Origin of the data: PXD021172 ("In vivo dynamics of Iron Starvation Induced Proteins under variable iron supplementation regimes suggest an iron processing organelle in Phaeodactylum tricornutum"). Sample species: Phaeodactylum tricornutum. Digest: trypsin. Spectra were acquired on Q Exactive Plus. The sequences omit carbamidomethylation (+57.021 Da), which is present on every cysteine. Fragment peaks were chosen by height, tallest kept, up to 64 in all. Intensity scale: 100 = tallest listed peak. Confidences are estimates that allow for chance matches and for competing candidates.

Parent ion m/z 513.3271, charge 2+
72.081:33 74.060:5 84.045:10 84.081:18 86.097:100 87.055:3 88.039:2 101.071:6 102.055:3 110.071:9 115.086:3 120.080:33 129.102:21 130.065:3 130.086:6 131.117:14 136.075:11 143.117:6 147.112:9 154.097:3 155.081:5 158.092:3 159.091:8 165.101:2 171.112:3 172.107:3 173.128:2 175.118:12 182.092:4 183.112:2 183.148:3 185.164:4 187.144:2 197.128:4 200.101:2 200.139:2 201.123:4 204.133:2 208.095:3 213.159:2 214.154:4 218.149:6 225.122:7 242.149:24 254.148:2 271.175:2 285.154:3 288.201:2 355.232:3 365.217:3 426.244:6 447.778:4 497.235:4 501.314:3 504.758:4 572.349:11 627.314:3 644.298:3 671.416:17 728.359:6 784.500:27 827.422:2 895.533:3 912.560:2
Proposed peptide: IQIVANVLR (confident, 99%)
Share of listed intensity explained: 56%; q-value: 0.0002; Protein's organism: Phaeodactylum tricornutum
Matched peaks: 72.08 = V immonium, 84.05 = Q-NH3 immonium, 86.10 = L/I immonium, 87.06 = N immonium, 101.07 = Q immonium, 143.12 = int(VA-CO), 158.09 = y1-NH3, 171.11 = int(VA), 175.12 = y1, 185.16 = int(IV-CO), 213.16 = int(IV), 214.15 = a2, 225.12 = b2-NH3, 242.15 = b2, 271.18 = y2-NH3, 285.15 = int(VAN), 288.20 = y2, 355.23 = b3, 501.31 = y4, 572.35 = y5, 671.42 = y6, 784.50 = y7, 895.53 = y8-NH3, 912.56 = y8
Likely also present: QAVTDFFAK [z=2] - 147.11 = y1, 200.10 = b2, 218.15 = y2, 365.22 = y3, 627.31 = y5, 728.36 = y6, 827.42 = y7